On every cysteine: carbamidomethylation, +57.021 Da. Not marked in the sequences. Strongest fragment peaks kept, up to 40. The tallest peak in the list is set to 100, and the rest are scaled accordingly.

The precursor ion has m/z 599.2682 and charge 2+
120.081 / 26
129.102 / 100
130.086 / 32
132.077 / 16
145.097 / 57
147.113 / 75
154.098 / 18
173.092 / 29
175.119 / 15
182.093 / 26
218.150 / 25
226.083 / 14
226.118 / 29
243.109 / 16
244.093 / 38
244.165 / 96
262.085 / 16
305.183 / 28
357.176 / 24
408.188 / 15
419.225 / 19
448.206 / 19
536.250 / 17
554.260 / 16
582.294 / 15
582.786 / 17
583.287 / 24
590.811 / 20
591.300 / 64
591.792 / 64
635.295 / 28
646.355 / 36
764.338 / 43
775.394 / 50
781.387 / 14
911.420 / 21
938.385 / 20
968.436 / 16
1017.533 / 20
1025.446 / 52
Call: TAGGFECTQAR 0.99
Modified residues: only the fixed ones
Molecular formula: C48H76N16O18S
Precursor mass error: -2.1 ppm
Intensity explained: 23%
Backbone bonds with an ion: 6 of 10
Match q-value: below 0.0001
Residues the ladder does not order: T1-A2, C7-A10
Assigned peaks: 175.119 = y1, 635.295 = y5, 764.338 = y6, 911.420 = y7, 968.436 = y8, 1025.446 = y9, 173.092 = b2, 145.097 = a2, 120.081 = Imm-F

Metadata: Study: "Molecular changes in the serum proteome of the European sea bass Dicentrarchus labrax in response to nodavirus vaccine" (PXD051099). The sample is from Dicentrarchus labrax. Experimental condition: material: blood serum. Protease: trypsin. Source instrument: Orbitrap Exploris 480.